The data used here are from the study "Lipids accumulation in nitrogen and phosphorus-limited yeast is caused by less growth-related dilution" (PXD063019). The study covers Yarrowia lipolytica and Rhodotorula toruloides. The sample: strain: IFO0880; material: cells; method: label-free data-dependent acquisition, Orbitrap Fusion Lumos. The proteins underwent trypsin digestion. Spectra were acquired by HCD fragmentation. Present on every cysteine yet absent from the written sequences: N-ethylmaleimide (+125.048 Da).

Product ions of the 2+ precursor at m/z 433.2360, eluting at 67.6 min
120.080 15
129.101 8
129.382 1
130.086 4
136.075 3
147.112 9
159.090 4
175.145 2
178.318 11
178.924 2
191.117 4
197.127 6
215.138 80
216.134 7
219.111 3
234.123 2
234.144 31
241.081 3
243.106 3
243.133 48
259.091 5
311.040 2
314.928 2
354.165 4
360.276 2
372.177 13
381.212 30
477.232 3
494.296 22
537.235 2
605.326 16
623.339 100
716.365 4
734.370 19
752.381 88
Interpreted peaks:
ion	m/z
y1 +K	147.112
y2 +S	234.144
y3 +F	381.212
y4 +I	494.296
y5 +E	623.339
y6 +E	752.381
b2 +LE	243.133
b3 +E	372.177
y1-H2O	129.101
y1-NH3	130.086
y2-H2O	216.134
y5-H2O	605.326
y6-H2O	734.370
b3-H2O	354.165
a2	215.138
internal-EE-H2O	241.081
internal-EE	259.091
internal-EIFS	477.232
imm F	120.080
Hits:
#1 LEEIFSK: toss-up
#2 LEELFSK: toss-up